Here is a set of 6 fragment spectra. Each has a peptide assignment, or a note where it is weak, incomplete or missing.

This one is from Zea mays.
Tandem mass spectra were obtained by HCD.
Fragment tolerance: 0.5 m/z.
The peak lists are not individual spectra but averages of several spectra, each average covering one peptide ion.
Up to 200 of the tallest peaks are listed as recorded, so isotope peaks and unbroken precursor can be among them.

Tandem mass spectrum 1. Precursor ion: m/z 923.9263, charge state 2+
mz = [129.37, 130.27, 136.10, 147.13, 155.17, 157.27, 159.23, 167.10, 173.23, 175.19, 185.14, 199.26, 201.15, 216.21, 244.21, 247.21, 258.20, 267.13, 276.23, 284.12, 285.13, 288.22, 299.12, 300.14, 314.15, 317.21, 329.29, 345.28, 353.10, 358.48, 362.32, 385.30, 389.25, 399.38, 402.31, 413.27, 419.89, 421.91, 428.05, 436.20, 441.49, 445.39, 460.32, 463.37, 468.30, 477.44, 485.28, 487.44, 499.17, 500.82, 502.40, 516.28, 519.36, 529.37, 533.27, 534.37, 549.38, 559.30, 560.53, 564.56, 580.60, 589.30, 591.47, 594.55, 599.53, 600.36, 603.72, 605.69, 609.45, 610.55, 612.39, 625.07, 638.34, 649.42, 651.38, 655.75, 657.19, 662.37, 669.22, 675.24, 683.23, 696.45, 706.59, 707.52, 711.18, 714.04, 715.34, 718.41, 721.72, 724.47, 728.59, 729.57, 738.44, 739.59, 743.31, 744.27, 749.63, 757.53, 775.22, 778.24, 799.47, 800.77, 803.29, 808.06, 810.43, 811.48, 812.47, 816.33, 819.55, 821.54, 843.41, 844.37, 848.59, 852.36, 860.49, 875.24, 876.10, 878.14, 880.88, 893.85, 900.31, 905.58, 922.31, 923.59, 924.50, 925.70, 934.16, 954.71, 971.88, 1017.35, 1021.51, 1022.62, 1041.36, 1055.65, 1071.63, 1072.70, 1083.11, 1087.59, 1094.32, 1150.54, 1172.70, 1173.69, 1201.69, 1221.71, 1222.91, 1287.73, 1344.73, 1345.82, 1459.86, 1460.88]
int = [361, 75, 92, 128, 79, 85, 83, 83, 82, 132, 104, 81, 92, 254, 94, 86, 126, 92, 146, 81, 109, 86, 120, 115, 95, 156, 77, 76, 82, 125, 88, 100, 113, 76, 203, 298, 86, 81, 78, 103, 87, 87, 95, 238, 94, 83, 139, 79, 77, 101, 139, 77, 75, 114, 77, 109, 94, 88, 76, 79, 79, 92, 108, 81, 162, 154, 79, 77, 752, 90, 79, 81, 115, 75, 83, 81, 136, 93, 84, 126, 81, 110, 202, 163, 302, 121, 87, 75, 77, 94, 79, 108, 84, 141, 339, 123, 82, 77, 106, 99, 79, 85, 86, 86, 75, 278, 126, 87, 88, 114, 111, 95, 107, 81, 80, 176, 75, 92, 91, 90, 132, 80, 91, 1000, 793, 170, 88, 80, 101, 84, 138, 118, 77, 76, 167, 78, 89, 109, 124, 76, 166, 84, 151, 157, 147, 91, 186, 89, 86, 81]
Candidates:
  SQTADGDTFISDPVHEK - 99%
Formula: C78H119N21O31 | Theoretical neutral mass: 1845.8381 Da | Cleavages seen: 12 of 16 | Order not fixed by the main ion series: S1-Q2, A4-D5, F9-I10, P13-V14
Ion assignments: [(609.45, "y5+"), (413.27, "y3+"), (811.48, "y7+"), (216.21, "b2+"), (1344.73, "y12+"), (1071.63, "y9+"), (1172.70, "y10+"), (317.21, "b3+"), (276.23, "y2+"), (485.28, "b5-H2O+"), (147.13, "y1+"), (258.20, "y2-H2O+"), (675.24, "b7+"), (812.47, "y7+ 13C"), (299.12, "b3-H2O+"), (724.47, "y6+"), (1287.73, "y11+"), (610.55, "y5+ 13C"), (1345.82, "y12+ 13C"), (1173.69, "y10+ 13C"), (1072.70, "y9+ 13C")]

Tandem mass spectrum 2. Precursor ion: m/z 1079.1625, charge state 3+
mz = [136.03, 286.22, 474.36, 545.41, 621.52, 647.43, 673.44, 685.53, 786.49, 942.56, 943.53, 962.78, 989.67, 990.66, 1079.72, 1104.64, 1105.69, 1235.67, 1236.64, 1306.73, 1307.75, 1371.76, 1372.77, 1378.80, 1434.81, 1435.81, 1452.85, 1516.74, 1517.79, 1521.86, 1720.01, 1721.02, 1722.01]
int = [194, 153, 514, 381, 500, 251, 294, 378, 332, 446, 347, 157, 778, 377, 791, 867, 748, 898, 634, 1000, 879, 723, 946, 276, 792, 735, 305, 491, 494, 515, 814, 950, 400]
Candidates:
  SEDGPKGDGVAVEAGM[Oxidation]PTSGAAMDTIETALEGR - 90%
Formula: C131H215N37O54S2 | Theoretical neutral mass: 3234.4657 Da | Cleavages seen: 15 of 32 | Order not fixed by the main ion series: S1-D3, G4-D8, G9-V10, A11-E13, P17-T18, G20-A21, T25-T28, L30-R33
Ion assignments: [(1306.73, "y12+"), (1721.02, "y17+ 13C"), (1372.77, "b29-H2O++"), (1235.67, "y11+"), (1307.75, "y12+ 13C"), (1104.64, "y10+"), (1720.01, "y17+"), (1434.81, "y14+"), (989.67, "y9+"), (1105.69, "y10+ 13C"), (1435.81, "y14+ 13C"), (1236.64, "y11+ 13C"), (1521.86, "y15+"), (474.36, "y4+"), (621.52, "b13++"), (1517.79, "b16+ 13C"), (1516.74, "b16+"), (942.56, "b10+"), (545.41, "y5+"), (685.53, "b15++"), (990.66, "y9+ 13C"), (786.49, "b8+"), (1452.85, "y30++"), (962.78, "y19++")]

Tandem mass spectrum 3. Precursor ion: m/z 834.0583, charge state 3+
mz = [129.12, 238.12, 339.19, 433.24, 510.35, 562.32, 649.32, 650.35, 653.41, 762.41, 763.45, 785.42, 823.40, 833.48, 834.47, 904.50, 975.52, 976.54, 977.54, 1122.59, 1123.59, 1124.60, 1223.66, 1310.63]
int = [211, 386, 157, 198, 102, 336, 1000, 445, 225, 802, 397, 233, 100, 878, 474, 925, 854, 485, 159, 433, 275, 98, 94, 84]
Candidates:
  S[Phospho]APTTPIKDGAASTFAAALSEEER - 65%
  SAPTT[Phospho]PIKDGAASTFAAALSEEER - 20%
  SAPT[Phospho]TPIKDGAASTFAAALSEEER - 10%
The site of the modification is ambiguous.
Ion assignments under the best match: [(649.32, "y5+"), (904.50, "y8+"), (975.52, "y9+"), (762.41, "y6+"), (976.54, "y9+ 13C"), (650.35, "y5+ 13C"), (1122.59, "y10+"), (238.12, "b3-H3PO4+"), (562.32, "y4+"), (1123.59, "y10+ 13C"), (785.42, "b17-H3PO4++"), (433.24, "y3+"), (339.19, "b4-H3PO4+"), (1223.66, "y11+"), (1310.63, "y12+")]

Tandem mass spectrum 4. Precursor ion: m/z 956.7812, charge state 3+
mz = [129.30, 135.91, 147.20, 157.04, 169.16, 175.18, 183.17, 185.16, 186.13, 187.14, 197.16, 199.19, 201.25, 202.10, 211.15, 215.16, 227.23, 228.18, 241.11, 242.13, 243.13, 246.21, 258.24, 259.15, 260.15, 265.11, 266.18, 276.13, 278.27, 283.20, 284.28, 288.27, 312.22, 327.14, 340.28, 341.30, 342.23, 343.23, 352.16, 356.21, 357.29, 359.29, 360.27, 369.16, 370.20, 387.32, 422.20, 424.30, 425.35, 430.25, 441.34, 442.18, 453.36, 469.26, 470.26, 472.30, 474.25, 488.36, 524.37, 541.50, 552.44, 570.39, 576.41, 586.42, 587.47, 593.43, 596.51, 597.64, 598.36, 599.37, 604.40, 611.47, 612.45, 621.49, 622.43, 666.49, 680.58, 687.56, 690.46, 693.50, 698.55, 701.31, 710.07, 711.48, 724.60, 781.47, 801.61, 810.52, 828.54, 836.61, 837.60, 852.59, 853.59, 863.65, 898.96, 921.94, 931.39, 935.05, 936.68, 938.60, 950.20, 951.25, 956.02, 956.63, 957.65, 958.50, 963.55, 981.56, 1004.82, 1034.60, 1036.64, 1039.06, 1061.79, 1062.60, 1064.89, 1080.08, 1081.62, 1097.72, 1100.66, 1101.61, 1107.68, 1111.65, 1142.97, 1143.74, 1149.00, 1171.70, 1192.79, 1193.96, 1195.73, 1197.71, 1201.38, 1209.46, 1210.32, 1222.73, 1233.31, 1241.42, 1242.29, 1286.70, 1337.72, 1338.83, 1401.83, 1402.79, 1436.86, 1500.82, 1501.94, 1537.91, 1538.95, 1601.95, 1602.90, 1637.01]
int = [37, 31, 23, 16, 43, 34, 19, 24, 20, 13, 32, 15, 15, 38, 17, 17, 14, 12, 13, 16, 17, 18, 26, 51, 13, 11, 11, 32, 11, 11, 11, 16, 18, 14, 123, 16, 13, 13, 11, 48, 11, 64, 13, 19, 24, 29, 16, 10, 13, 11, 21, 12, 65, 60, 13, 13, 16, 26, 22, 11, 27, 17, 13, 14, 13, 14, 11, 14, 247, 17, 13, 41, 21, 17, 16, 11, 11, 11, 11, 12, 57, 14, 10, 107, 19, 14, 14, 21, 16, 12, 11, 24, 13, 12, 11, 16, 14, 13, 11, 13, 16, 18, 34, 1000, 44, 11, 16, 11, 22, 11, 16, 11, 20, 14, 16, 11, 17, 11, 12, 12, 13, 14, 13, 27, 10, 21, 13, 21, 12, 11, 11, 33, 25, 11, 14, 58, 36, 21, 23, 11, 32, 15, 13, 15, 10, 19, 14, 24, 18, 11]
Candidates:
  SNGQ[Deamidated]PVYNFC[Carbamidomethyl]VTVDDATM[Oxidation]QISHVIR - 80%
  SNGQPVYN[Deamidated]FC[Carbamidomethyl]VTVDDATM[Oxidation]QISHVIR - 15%
The site of the modification is ambiguous.
Ion assignments under the best match: [(259.15, "b3+"), (611.47, "y5+"), (202.10, "b2+"), (175.18, "y1+"), (1401.83, "y12+"), (387.32, "y3+"), (370.20, "b4-H2O+"), (852.59, "y7+"), (1601.95, "y14+"), (524.37, "y4+"), (1004.82, "y17++"), (1171.70, "y10+"), (1286.70, "y11+"), (612.45, "y5+ 13C"), (1061.79, "y18++"), (1602.90, "y14+ 13C"), (288.27, "y2+"), (242.13, "b3-NH3+"), (1402.79, "y12+ 13C"), (1500.82, "y13+"), (593.43, "y5-H2O+"), (241.11, "b3-H2O+"), (853.59, "y7+ 13C"), (1100.66, "y9+"), (981.56, "y8-H2O+"), (1501.94, "y13+ 13C")]

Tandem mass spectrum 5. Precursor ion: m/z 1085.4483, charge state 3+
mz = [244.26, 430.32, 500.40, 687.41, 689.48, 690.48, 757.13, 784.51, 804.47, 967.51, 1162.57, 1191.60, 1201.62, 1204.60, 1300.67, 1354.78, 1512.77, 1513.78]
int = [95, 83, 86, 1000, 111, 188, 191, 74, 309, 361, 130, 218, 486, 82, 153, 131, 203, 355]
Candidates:
  RQ[Deamidated]SAEDPDGSFYTGDDPDVSFYNGDDLDR - 90%
Formula: C137H192N36O57 | Theoretical neutral mass: 3253.3232 Da | Cleavages seen: 7 of 28 | Order not fixed by the main ion series: R1-F11, T13-D18, S20-F21, G24-R29
Ion assignments: [(1201.62, "y10+"), (967.51, "y8+"), (804.47, "y7+"), (1191.60, "b11+"), (1512.77, "y13+ or b14+"), (757.13, "b14++ or y13++"), (690.48, "y6+"), (1300.67, "y11+"), (1354.78, "b12+"), (500.40, "y4-H2O+")]

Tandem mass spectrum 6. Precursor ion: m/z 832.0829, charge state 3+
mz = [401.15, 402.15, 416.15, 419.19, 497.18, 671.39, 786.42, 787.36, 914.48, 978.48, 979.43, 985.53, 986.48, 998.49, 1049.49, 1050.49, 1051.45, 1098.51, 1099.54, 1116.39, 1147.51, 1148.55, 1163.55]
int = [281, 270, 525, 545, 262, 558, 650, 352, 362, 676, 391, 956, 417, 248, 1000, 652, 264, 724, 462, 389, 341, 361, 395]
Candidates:
  TNDLAGDGTTTSVVLAQGM[Oxidation]ITEGVK - 60%
Ion assignments: [(1049.49, "y10+"), (978.48, "y9+"), (1050.49, "y10+ 13C"), (979.43, "y9+ 13C"), (497.18, "b5-H2O+")]